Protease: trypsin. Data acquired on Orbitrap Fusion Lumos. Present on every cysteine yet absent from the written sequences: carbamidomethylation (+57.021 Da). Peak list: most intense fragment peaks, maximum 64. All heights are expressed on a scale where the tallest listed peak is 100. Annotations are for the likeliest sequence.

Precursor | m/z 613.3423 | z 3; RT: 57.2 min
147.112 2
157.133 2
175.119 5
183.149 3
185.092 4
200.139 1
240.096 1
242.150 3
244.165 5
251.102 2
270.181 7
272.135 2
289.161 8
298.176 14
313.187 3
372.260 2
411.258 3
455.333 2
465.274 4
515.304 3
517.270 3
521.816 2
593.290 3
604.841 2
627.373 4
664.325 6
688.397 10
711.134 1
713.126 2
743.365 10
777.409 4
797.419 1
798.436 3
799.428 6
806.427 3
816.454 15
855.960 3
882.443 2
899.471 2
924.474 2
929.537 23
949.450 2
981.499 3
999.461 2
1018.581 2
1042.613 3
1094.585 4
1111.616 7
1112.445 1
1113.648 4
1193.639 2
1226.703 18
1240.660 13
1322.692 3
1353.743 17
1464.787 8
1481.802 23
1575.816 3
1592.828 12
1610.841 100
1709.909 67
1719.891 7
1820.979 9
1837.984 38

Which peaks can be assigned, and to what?
y13 at 1610.841 | y14 at 1709.909 | y12 at 1481.802 | y11 at 1353.743 | y10 at 1240.660 | y13-H2O at 1592.828 | y6 at 743.365 | y2 at 289.161 | y12-NH3 at 1464.787 | y9 at 1111.616 | y1 at 175.119 | y9-NH3 at 1094.585 | internal-QL at 242.150 | y4 at 517.270 | y8-NH3 at 981.499 | y7-NH3 at 882.443 | y2-NH3 at 272.135 | y7 at 899.471 | y13-NH3++ at 797.419

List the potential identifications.
KVEQLEIVRPEVENR 99%

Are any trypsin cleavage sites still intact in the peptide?
It contains 1, located after K1.